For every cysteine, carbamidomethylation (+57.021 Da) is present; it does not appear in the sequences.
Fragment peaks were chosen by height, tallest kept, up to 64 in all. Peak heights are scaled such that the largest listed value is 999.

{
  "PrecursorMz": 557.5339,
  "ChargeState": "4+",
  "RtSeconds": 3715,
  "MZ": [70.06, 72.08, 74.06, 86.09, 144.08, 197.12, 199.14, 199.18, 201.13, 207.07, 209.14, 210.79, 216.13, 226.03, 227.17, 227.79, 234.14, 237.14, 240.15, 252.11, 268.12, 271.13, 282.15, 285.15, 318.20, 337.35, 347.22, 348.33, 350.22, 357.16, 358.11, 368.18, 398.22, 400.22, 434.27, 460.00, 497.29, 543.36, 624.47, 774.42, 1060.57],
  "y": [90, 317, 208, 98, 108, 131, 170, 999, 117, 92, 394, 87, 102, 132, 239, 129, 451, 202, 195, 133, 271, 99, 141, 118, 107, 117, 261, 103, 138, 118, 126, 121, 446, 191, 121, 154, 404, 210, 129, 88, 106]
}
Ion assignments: 74.06 y1^2 +K, 234.14 y2 +S, 347.22 y3 +L, 350.22 y7^2, 398.22 b3 +FLH, 497.29 b4 +V, 216.13 y2-H2O, 70.06 imm(P), 72.08 imm(V), 86.09 imm(L/I)
Match: FLHVPDTFDGHFDGVPVLSK [65%]; else FLHVPDTFDGHFDGVPVISK [25%]
The sequence fits with Ile and with Leu.
Observed mass: 2226.106 Da

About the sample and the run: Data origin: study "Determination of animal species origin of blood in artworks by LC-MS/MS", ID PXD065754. Proteins were digested with trypsin. Instrument: timsTOF HT.